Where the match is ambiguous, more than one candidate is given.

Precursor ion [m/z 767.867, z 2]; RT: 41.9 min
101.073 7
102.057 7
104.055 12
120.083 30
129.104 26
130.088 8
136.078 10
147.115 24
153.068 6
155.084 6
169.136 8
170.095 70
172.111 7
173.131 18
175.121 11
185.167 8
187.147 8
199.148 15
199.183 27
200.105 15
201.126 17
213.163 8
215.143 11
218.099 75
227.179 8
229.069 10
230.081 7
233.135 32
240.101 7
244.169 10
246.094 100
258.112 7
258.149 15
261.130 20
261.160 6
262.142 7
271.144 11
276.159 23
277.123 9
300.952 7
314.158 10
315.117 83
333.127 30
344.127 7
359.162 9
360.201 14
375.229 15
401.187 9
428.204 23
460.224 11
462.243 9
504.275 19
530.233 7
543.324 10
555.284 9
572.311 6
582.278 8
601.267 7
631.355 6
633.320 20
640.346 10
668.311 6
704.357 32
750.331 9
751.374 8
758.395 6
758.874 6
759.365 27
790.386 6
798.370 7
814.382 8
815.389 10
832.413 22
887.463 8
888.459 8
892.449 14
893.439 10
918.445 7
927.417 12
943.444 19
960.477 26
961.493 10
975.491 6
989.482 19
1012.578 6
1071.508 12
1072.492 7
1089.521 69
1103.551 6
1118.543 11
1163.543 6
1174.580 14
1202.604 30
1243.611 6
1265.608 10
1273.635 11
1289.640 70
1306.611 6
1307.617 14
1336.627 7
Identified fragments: 246.094 is b2; 315.117 is b3-H2O; 218.099 is a2; 1289.640 is y11; 1089.521 is y9; 704.357 is y6; 1202.604 is y10; 333.127 is b3; 129.104 is y1-H2O; 960.477 is y8; 147.115 is y1; 428.204 is b4-H2O; 276.159 is y2; 832.413 is y7; 633.320 is y5; 943.444 is y8-NH3; 504.275 is y4; 173.131 is internal SI-CO; 201.126 is internal SI; 258.149 is y2-H2O; 375.229 is y3; 200.105 is internal QA; 1071.508 is y9-H2O; 104.055 is imm. M; 229.069 is b2-NH3; 815.389 is y7-NH3; 130.088 is y1-NH3; 102.057 is imm. E; 1072.492 is y9-NH3; 240.101 is internal EQ-H2O; 172.111 is internal QA-CO; 101.073 is imm. Q; 258.112 is internal EQ
First choice: NMSIEQQAEEVEK
Posterior probability: 99%
Also possible: none close
Chemical formula: C62H103N17O26S; Cleavages seen: 11 of 12; From protein: Inosine-5'-monophosphate dehydrogenase (guaB, A0A1D2KFH5)

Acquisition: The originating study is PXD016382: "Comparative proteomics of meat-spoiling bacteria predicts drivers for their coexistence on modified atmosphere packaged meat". Conditions of this sample: material: bacterial cells; medium: meat simulation medium; time: exponential growth phase. Enzyme: trypsin. Mass spectrometer Q Exactive HF-X, fragmentation HCD.